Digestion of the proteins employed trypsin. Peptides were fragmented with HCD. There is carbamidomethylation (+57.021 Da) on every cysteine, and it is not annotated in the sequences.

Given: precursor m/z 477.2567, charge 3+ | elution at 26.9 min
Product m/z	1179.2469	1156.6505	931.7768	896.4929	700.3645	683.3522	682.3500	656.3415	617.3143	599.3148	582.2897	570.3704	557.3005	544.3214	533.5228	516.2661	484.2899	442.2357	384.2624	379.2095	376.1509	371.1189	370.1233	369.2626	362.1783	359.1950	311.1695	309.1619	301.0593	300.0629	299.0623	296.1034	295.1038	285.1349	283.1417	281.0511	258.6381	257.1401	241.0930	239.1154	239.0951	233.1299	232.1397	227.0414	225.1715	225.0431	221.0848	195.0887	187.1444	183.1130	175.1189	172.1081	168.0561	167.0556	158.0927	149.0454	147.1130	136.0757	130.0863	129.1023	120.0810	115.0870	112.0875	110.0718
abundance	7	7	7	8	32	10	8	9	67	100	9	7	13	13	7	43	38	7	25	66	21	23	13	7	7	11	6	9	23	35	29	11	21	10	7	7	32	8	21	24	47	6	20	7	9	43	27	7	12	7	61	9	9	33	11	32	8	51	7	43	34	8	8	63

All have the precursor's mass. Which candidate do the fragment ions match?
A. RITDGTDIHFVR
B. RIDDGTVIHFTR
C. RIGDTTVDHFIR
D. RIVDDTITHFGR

D = RIVDDTITHFGR.

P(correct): 99%
Annotation: {"110.0718": "imm. H", "112.0875": "imm. R-NH3", "120.0810": "imm. F", "158.0927": "y1-NH3", "175.1189": "y1", "232.1397": "y2", "239.1154": "int. TH", "257.1401": "int. HF-CO", "258.6381": "y4 2+", "285.1349": "int. HF", "309.1619": "y5 2+", "362.1783": "y3-NH3", "369.2626": "b3", "379.2095": "y3", "484.2899": "b4", "516.2661": "y4", "582.2897": "b5-NH3", "599.3148": "b5", "617.3143": "y5", "682.3500": "b6-H2O", "700.3645": "b6", "896.4929": "b8-H2O"}